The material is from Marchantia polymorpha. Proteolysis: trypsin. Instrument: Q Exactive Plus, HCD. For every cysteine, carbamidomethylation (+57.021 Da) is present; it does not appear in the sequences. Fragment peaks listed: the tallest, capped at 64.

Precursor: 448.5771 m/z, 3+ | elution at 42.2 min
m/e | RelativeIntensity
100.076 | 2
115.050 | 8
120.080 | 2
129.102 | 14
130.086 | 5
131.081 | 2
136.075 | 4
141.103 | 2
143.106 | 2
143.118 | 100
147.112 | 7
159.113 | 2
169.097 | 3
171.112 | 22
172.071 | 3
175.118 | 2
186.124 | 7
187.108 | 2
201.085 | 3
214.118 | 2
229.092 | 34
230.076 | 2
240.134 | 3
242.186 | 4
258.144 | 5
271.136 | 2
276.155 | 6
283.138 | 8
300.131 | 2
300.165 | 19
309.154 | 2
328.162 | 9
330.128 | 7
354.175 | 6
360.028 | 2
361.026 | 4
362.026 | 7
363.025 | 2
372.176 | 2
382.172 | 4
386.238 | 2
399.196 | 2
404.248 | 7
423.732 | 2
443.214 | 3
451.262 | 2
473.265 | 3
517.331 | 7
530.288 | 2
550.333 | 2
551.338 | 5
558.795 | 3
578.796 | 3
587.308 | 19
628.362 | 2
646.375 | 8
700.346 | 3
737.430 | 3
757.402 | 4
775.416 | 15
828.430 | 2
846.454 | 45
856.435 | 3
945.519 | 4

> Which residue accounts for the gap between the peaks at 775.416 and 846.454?
The residue mass of alanine (A) is 71.037, which matches the gap of 71.038.

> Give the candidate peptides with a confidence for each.
1) AVGGNVAEELKEK 0.99

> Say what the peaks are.
115.050 = internal GG | 129.102 = y1-H2O | 130.086 = y1-NH3 | 143.118 = a2 | 147.112 = y1 | 171.112 = b2 | 172.071 = internal GN | 186.124 = internal NV-CO | 201.085 = internal AE | 214.118 = internal NV | 229.092 = internal GGN | 242.186 = internal LK | 258.144 = y2-H2O | 276.155 = y2 | 328.162 = internal VGGN | 330.128 = internal AEE | 372.176 = internal EEL | 382.172 = b5-NH3 | 386.238 = y3-H2O | 399.196 = b5 | 404.248 = y3 | 423.732 = y7 2+ | 443.214 = internal AEEL | 473.265 = y8 2+ | 517.331 = y4 | 530.288 = y9 2+ | 558.795 = y10 2+ | 578.796 = y11-NH3 2+ | 587.308 = y11 2+ | 628.362 = y5-H2O | 646.375 = y5 | 757.402 = y6-H2O | 775.416 = y6 | 846.454 = y7 | 945.519 = y8

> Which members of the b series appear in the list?
b2 and b5.

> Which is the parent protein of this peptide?
Vacuolar protein sorting-associated protein 11 homolog (Mp_3g04110, A0AAF6AX99), residues 14 to 26; it is shared, with other genes numbering 1.